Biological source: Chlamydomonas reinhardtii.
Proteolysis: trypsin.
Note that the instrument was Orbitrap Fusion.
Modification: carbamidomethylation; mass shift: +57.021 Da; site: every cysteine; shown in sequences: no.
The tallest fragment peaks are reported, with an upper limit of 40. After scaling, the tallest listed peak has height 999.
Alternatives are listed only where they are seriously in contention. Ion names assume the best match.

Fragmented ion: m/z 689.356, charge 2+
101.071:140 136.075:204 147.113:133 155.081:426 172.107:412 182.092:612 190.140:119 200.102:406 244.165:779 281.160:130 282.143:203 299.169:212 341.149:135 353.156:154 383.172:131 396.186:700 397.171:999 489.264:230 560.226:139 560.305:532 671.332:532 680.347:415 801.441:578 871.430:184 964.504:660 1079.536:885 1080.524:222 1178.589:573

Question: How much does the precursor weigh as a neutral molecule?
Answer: The expression (m/z − 1.00728) × 2 evaluates to 1376.697 Da.

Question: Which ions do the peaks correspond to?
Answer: 101.07 [a1], 136.08 [Imm-Y], 147.11 [y1], 172.11 [a2], 182.09 [b2-H2O], 200.10 [b2], 244.17 [y2], 281.16 [b3-H2O], 282.14 [b3-NH3], 299.17 [b3], 396.19 [b4-H2O], 397.17 [b4-NH3], 489.26 [y5], 560.23 [b5-NH3], 560.31 [y6], 671.33 [y7-NH3], 680.35 [precursor-H2O 2+], 801.44 [y8], 871.43 [b8-H2O], 964.50 [y9], 1079.54 [y10], 1178.59 [y11]

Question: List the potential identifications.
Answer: QAVDYLQATGSPK (secure, 99%)

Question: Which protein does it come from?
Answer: Dienelactone hydrolase domain-containing protein (CHLRE_06g294000v5, A0A2K3DQG5), residues 88 to 100.

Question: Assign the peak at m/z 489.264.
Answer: The peak at m/z 489.264 belongs to y5, i.e. the last 5 residues (TGSPK), charge 1+.

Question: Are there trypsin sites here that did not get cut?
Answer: Zero.